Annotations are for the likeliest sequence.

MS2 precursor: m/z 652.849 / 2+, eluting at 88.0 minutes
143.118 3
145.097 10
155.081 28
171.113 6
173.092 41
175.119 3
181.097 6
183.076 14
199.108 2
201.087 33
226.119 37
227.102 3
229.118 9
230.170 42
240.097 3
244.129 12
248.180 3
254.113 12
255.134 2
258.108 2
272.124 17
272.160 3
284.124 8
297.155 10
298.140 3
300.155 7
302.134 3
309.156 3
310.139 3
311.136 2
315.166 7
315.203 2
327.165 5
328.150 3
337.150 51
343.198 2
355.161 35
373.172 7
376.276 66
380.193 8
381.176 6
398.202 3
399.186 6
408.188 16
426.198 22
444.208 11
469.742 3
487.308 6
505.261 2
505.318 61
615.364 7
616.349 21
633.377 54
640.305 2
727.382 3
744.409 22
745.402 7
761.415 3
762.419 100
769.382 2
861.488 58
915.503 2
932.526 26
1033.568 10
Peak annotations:
376.276,y1
505.318,y2
633.377,y3
762.419,y4
861.488,y5
932.526,y6
1033.568,y7
201.087,b2
272.124,b3
373.172,b4
444.208,b5
487.308,y2-H2O
615.364,y3-H2O
616.349,y3-NH3
744.409,y4-H2O
915.503,y6-NH3
183.076,b2-H2O
254.113,b3-H2O
355.161,b4-H2O
426.198,b5-H2O
173.092,a2
244.129,a3
143.118,internal AV-CO
171.113,internal AV
229.118,internal VE
240.097,internal EQ-H2O
258.108,internal EQ
272.160,internal TAV
300.155,internal AVE
315.166,internal AATA
343.198,internal ATAV
230.170,intact tag
Call: EAATAVEQEK[+229.1629] (high, 99%)
Modified residues: a TMT 6/10/11-plex tag on K10; Molecular formula: C52[13C]4H94N13[15N]O21; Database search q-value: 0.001; Organism: Homo sapiens; Observed mass: 1303.683 Da

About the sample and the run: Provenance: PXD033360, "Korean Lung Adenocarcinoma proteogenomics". The sample was taken from Homo sapiens. Conditions of this sample: material: lung tissue; clinical group: never-smoker lung adenocarcinoma without EGFR or ALK alteration; extract: tryptic peptides, high-pH reversed-phase fraction, global proteome; fraction: 17. Proteins were digested with trypsin. Tandem mass spectra were obtained on Q Exactive by means of HCD fragmentation.